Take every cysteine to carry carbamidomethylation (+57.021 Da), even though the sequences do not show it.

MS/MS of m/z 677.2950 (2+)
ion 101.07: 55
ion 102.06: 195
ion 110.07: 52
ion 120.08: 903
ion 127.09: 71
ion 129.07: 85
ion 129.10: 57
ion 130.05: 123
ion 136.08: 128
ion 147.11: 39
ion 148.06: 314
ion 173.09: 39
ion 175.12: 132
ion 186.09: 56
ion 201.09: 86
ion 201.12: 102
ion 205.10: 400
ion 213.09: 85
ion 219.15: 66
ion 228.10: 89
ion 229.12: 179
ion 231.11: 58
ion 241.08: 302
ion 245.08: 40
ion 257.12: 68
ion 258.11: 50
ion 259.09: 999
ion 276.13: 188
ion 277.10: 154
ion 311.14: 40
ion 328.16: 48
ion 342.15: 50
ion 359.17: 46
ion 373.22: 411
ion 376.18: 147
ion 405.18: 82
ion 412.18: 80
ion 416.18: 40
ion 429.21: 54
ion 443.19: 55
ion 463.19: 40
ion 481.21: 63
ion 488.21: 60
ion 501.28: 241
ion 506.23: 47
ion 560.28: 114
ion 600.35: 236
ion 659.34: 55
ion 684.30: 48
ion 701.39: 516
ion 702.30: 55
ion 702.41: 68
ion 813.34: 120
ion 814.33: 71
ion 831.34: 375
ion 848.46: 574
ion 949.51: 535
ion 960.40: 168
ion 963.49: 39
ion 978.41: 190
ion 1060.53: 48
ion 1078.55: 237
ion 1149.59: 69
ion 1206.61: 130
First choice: QGAATSADEFVEE (confident)
Chemical formula: C56H84N14O25 | Calculated monoisotopic mass: 1352.5732 Da | Mass error: +1.7 ppm | Intensity explained: 42% | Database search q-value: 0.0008 | Species: Pseudomonas aeruginosa | Measured neutral mass: 1352.575 Da
Fragment annotation:
ion 101.07: 55 (a1)
ion 102.06: 195 (immonium E)
ion 110.07: 52 (none)
ion 120.08: 903 (immonium F)
ion 127.09: 71 (none)
ion 129.07: 85 (none)
ion 129.10: 57 (none)
ion 130.05: 123 (y1-H2O)
ion 136.08: 128 (none)
ion 147.11: 39 (none)
ion 148.06: 314 (y1)
ion 173.09: 39 (none)
ion 175.12: 132 (none)
ion 186.09: 56 (b2)
ion 201.09: 86 (none)
ion 201.12: 102 (none)
ion 205.10: 400 (none)
ion 213.09: 85 (none)
ion 219.15: 66 (none)
ion 228.10: 89 (none)
ion 229.12: 179 (none)
ion 231.11: 58 (none)
ion 241.08: 302 (none)
ion 245.08: 40 (none)
ion 257.12: 68 (b3)
ion 258.11: 50 (none)
ion 259.09: 999 (y2-H2O)
ion 276.13: 188 (none)
ion 277.10: 154 (y2)
ion 311.14: 40 (b4-NH3)
ion 328.16: 48 (b4)
ion 342.15: 50 (none)
ion 359.17: 46 (none)
ion 373.22: 411 (none)
ion 376.18: 147 (y3)
ion 405.18: 82 (none)
ion 412.18: 80 (b5-NH3)
ion 416.18: 40 (none)
ion 429.21: 54 (b5)
ion 443.19: 55 (none)
ion 463.19: 40 (none)
ion 481.21: 63 (none)
ion 488.21: 60 (none)
ion 501.28: 241 (none)
ion 506.23: 47 (none)
ion 560.28: 114 (none)
ion 600.35: 236 (none)
ion 659.34: 55 (none)
ion 684.30: 48 (b8-H2O)
ion 701.39: 516 (none)
ion 702.30: 55 (b8)
ion 702.41: 68 (none)
ion 813.34: 120 (b9-H2O)
ion 814.33: 71 (b9-NH3)
ion 831.34: 375 (b9)
ion 848.46: 574 (none)
ion 949.51: 535 (none)
ion 960.40: 168 (b10-H2O)
ion 963.49: 39 (none)
ion 978.41: 190 (b10)
ion 1060.53: 48 (none)
ion 1078.55: 237 (none)
ion 1149.59: 69 (none)
ion 1206.61: 130 (none)

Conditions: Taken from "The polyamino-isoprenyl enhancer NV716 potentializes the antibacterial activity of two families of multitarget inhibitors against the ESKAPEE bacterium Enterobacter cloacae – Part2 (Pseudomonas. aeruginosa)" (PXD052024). Origin (species): Pseudomonas aeruginosa BWHPSA046. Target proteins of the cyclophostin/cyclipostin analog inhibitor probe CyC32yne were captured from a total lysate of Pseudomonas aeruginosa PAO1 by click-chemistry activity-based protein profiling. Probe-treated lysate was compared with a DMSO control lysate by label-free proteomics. Recorded for this sample: strain: PAO1; material: total cell lysate; extract: streptavidin enrichment of desthiobiotin-clicked proteins. Peptides were produced with trypsin as the protease. Spectra from Q Exactive Plus. Note that fragments of known charge are reported as if singly charged.